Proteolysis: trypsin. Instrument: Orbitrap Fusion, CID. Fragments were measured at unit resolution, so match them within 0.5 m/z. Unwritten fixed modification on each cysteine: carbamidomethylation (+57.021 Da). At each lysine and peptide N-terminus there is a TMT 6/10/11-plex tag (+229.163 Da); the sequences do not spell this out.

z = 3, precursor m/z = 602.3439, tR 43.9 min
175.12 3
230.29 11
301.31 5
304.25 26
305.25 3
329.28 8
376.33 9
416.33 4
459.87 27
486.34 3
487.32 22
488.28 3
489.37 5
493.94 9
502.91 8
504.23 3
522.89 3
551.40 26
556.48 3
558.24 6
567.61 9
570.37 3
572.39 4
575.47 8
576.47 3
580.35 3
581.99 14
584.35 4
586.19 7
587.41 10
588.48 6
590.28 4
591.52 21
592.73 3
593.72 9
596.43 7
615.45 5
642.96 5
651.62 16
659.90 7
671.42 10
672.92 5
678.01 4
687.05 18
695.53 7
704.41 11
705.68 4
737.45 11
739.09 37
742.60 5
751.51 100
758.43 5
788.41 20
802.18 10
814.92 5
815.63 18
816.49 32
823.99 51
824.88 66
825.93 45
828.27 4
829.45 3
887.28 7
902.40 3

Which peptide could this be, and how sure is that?
VSAIASEGKAEER
Conf.: 99%

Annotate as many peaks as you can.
{"751.51": "b11 2+", "739.09": "y12 2+", "459.87": "y6 2+", "304.25": "y2", "487.32": "b3", "687.05": "b10 2+", "651.62": "b9 2+", "671.42": "b5", "567.61": "y8 2+", "329.28": "b1", "695.53": "y11 2+", "659.90": "y10 2+", "758.43": "b6", "416.33": "b2", "175.12": "y1", "488.28": "b3 isotope", "504.23": "y4"}

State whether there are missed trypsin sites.
The peptide has 1, after K9.

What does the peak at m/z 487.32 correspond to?
Peak at m/z 487.32, assigned b3: the first 3 residues (VSA), charge 1+.

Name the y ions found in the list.
y1, y2, y4, y6, y8, y10, y11 and y12.